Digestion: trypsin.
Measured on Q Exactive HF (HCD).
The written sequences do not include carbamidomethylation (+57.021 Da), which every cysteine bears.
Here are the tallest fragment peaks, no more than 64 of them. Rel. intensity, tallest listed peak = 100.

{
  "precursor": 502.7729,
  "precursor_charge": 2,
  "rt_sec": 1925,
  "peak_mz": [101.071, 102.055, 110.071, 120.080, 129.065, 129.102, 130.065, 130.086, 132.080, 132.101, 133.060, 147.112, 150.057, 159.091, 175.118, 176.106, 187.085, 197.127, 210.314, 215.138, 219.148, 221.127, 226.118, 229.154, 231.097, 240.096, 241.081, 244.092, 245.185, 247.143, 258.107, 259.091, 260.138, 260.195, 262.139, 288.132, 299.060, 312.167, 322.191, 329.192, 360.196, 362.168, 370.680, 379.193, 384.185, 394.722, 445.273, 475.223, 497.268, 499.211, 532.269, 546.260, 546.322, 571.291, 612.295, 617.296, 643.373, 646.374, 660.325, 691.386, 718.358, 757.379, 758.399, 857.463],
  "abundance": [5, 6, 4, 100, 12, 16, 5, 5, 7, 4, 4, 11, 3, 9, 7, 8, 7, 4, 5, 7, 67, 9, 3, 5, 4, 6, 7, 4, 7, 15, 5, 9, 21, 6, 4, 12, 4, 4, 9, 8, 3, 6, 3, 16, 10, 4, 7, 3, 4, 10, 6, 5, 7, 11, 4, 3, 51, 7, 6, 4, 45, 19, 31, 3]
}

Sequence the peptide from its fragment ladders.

Precursor (2+) at m/z 502.7729: neutral mass 1003.531 Da.

y series, reading in from the C-terminus, initial value water plus a proton (19.018):
y1 147.112: +128.094 = K
y2 260.195: +113.083 = L/I
y4 445.273: +185.078 = possibly A + N, or G + Q
y5 546.322: +101.049 = T
y6 643.373: +97.051 = P
y7 758.399: +115.026 = D
y8 857.463: +99.064 = V
Interval from the last y ion to the full peptide (MH+): 147.08 = F

With a proton (1.007) as the starting point, the b ladder from the N-terminus reads:
b2 247.143: +246.136 = possibly F + V
b3 362.168: +115.025 = D

Reading, N- to C-terminus: FVDPT[gap 185.078]LK (unresolved stretches are given as masses). Leu and Ile weigh the same, so both are written L.

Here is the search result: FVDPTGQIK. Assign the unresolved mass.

GQ accounts for the 185.078 gap (calc. 185.080).
Calculated mass 1003.534 Da; observed 1003.531 Da.

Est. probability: 0.99
Interpreted peaks:
mz,ion
101.071,imm(Q)
120.080,imm(F)
129.102,y(1)-18
130.086,y(1)-17
147.112,y(1)
219.148,a(2)
247.143,b(2)
260.195,y(2)
322.191,y(6)^2+
362.168,b(3)
384.185,int PTGQ
445.273,y(4)
497.268,int PTGQI
546.322,y(5)
643.373,y(6)
758.399,y(7)
857.463,y(8)